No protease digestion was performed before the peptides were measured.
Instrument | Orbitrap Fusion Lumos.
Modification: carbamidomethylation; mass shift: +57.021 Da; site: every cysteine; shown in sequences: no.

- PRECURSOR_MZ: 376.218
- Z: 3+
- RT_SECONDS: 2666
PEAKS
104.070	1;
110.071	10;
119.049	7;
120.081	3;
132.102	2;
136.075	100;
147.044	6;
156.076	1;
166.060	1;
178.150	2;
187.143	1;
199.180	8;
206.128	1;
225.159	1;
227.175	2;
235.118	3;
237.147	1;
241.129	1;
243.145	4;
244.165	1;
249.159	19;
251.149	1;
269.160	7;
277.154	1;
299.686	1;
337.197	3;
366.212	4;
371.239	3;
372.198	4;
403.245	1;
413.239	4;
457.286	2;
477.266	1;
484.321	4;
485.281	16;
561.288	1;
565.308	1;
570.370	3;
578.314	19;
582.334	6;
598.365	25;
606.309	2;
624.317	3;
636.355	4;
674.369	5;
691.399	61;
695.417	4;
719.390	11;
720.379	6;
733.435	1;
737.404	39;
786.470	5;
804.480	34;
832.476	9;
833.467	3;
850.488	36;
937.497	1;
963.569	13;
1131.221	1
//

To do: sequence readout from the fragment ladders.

Neutral mass 1125.632 Da (precursor m/z 376.218, 3+).

The y series goes from the C-terminus, and its starting value is water plus a proton (19.018):
y1 132.102: +113.084 = L/I
y2 269.160: +137.058 = H
y3 366.212: +97.052 = P
y5 636.355: +270.143 = a gap, perhaps N + R
y6 737.404: +101.049 = T
y7 850.488: +113.084 = L/I
y8 963.569: +113.081 = L/I
Intact peptide (MH+) less the final y ion: 163.07 = Y

So far the sequence reads YLLT(270.143 Da)PHL, with masses in place of the unread parts. Read L as L or I.

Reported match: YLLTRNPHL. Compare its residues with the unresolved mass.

RN accounts for the 270.143 gap (calc. 270.144).
Peptide mass: 1125.629 Da (calculated).

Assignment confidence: 0.99
Peaks accounted for:
110.071: H immonium
132.102: y(1)
136.075: Y immonium
199.180: int LL-CO
227.175: int LL
235.118: int PH
249.159: a(2)
251.149: y(2)-H2O
269.160: y(2)
277.154: b(2)
366.212: y(3)
371.239: int LTR
372.198: int TRN
484.321: int LLTR
485.281: int LTRN
636.355: y(5)
719.390: y(6)-H2O
720.379: y(6)-NH3
737.404: y(6)
832.476: y(7)-H2O
833.467: y(7)-NH3
850.488: y(7)
963.569: y(8)